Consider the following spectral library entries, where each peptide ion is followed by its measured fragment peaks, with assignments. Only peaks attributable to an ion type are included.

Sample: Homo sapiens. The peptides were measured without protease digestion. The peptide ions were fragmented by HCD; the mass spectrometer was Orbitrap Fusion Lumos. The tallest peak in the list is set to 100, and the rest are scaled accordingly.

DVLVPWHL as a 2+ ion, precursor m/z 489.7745
187.108/100 = a2
552.293/86 = y4
269.161/64 = y2
215.103/56 = b2
328.187/31 = b3
651.362/24 = y5
421.198/21 = int PWH
764.446/16 = y6
185.165/15 = int VL-CO
455.240/11 = y3
110.071/9 = immonium H
534.282/9 = y4-H2O
276.650/8 = y4²⁺
213.160/7 = int VL
251.150/4 = y2-H2O
520.267/4 = int VPWH
284.140/4 = int PW
324.145/3 = int WH
256.144/2 = int PW-CO
427.255/2 = b4
310.176/1 = b3-H2O
383.208/1 = int VPW
197.129/1 = int VP
310.213/1 = int LVP
Certainty: 99%